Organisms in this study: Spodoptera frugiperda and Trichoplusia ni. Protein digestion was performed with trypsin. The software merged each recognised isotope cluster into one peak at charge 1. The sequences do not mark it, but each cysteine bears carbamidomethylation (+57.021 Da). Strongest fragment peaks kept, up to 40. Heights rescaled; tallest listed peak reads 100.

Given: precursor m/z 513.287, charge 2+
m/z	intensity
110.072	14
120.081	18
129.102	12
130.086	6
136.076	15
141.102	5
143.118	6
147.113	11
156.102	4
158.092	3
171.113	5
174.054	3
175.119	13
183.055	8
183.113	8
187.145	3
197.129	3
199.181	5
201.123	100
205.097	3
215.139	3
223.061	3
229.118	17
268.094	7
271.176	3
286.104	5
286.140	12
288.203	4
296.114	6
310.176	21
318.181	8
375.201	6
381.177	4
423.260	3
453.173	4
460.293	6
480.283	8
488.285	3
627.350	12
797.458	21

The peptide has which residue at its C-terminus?
Lysine [K].

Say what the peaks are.
- 147.113: y1 +K
- 310.176: y2 +Y
- 423.260: y3 +L
- 480.283: y4 +G
- 627.350: y5 +F
- 797.458: y7 +GL
- 229.118: b2 +DL
- 286.140: b3 +G
- 129.102: y1-H2O
- 130.086: y1-NH3
- 201.123: a2
- 143.118: internal LG-CO
- 171.113: internal LG
- 205.097: internal FG
- 318.181: internal GLF
- 375.201: internal GLFG
- 120.081: immonium F
- 136.076: immonium Y

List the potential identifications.
DLGLFGLYK (secure, 99%)

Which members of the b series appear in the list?
b2 and b3.

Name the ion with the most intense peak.
At m/z 201.123 the ion is a2, which denotes the first 2 residues (DL), charge 1+, minus CO.